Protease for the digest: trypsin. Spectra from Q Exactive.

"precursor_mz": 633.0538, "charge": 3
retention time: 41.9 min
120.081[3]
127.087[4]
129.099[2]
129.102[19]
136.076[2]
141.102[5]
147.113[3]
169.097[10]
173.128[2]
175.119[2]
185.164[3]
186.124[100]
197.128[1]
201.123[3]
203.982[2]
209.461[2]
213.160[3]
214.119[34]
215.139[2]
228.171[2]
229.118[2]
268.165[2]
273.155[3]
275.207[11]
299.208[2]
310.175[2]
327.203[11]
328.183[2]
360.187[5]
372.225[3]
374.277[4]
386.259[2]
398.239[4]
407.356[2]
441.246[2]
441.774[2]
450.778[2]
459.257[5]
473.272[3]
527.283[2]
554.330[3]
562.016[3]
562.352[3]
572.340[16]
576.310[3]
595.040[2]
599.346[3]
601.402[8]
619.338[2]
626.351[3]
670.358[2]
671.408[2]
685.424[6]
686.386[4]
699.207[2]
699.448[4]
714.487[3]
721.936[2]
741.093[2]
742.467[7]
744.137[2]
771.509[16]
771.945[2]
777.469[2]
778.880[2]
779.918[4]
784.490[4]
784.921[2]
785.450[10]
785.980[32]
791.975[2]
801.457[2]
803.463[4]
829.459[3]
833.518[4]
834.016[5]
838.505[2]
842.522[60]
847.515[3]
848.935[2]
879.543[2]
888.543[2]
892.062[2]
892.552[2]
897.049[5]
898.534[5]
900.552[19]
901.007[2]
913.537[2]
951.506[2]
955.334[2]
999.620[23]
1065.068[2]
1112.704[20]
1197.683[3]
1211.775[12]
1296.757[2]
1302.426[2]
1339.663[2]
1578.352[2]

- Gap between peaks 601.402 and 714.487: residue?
  The gap comes to 113.085. The residue that fits is leucine or isoleucine (L/I), residue mass 113.084.

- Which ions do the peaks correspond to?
  129.102 [y1-18], 147.113 [y1], 173.128 [int LS-28], 185.164 [int VL-28], 186.124 [a2], 201.123 [int LS], 213.160 [int VL], 214.119 [b2], 228.171 [int KV], 229.118 [int VE], 273.155 [int SGK], 275.207 [y2], 299.208 [a3], 310.175 [b3-17], 327.203 [b3], 360.187 [int SSGK], 372.225 [int SGKV], 374.277 [y3], 386.259 [y7^2], 398.239 [int GINL], 441.774 [y8-18^2], 450.778 [y8^2], 562.016 [y16^3], 562.352 [y16^3 13C], 595.040 [y17^3], 601.402 [y5], 686.386 [b7], 714.487 [y6], 742.467 [y14^2], 771.509 [y7], 777.469 [y15-17^2], 785.450 [b8], 785.980 [y15^2], 803.463 [b16-17^2], 833.518 [y16-18^2], 834.016 [y16-17^2], 842.522 [y16^2], 892.062 [y17^2], 898.534 [b9], 900.552 [y8], 999.620 [y9], 1112.704 [y10], 1211.775 [y11], 1296.757 [b13]

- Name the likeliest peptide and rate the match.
  1. NVLSSGKVIVEGINLVKK 99%